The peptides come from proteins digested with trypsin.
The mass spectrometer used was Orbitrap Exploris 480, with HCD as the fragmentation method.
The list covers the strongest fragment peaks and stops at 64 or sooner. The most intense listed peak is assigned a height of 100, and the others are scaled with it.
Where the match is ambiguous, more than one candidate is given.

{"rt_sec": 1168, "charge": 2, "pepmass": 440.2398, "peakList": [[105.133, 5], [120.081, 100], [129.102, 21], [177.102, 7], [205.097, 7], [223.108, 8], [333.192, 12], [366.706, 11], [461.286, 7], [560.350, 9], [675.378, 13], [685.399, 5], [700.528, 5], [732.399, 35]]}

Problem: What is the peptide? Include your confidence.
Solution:
* FGDVKWK (prob. 99%)

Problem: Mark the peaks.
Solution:
- 120.081: Imm-F
- 129.102: y1-H2O
- 177.102: a2
- 205.097: b2
- 333.192: y2
- 366.706: y6++
- 461.286: y3
- 560.350: y4
- 675.378: y5
- 732.399: y6

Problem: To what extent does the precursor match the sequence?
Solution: Error in ppm: 0.0 (calculated m/z 440.2398).

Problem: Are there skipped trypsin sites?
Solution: Yes, 1; the enzyme did not cut after K5.

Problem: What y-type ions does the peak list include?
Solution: y2, y3, y4, y5 and y6.

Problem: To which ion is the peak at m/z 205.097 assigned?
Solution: Identity of m/z 205.097: b2 - the first 2 residues (FG), charge 1+.